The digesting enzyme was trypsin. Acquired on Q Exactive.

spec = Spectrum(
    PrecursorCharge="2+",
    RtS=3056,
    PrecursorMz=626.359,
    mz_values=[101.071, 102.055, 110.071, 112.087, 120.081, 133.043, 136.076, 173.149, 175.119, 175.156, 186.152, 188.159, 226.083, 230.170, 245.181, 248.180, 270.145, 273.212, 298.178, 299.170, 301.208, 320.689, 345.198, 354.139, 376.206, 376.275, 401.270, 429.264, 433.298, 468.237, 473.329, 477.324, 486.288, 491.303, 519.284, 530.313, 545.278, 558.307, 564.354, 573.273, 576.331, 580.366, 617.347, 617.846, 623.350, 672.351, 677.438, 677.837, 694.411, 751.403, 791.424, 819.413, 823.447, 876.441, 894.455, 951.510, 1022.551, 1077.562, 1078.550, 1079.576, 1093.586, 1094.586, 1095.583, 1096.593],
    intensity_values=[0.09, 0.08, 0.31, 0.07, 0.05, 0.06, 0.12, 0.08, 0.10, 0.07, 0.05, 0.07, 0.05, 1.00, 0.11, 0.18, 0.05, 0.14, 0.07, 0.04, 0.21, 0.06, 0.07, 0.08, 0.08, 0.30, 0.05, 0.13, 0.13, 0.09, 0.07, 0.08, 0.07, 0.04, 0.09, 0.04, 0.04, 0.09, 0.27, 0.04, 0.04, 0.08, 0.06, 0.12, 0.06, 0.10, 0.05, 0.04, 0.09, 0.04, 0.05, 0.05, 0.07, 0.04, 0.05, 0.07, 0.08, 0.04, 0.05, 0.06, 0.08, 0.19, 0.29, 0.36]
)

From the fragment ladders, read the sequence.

Charge 2+ and m/z 626.359 put the neutral mass of the precursor at 1250.703 Da.

y series, read from the C-terminus, starting from water plus a proton (19.018):
y1 376.275: +357.257 = K(+229.16)
y2 433.298: +57.023 = G
y3 580.366: +147.068 = F
y4 694.411: +114.045 = N
y5 823.447: +129.036 = E
y6 951.510: +128.063 = Q
Going from the last y ion to the whole peptide (MH+): 300.20 = A with the terminal +229.16

b ions, from the N-terminus, starting at a proton (1.007):
b1 301.208: +300.201 = A with the terminal +229.16
b2 429.264: +128.056 = Q
b3 558.307: +129.043 = E
b4 672.351: +114.044 = N
b5 819.413: +147.062 = F
b6 876.441: +57.028 = G
Delta mass, final b ion to full peptide (MH+ minus water): 357.26 = K(+229.16)

With a calculated mass of 1250.702 Da, (tmt)-AQENFGK(tmt) is the matched peptide.

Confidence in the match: high
Fragment annotation: 101.071 (imm Q) | 102.055 (imm E) | 120.081 (imm F) | 230.170 (whole tag) | 273.212 (a_1) | 301.208 (b_1) | 376.275 (y_1) | 401.270 (a_2) | 429.264 (b_2) | 433.298 (y_2) | 530.313 (a_3) | 558.307 (b_3) | 580.366 (y_3) | 617.347 (p-H2O^2) | 617.846 (p-NH3^2) | 672.351 (b_4) | 694.411 (y_4) | 791.424 (a_5) | 819.413 (b_5) | 823.447 (y_5) | 876.441 (b_6) | 951.510 (y_6)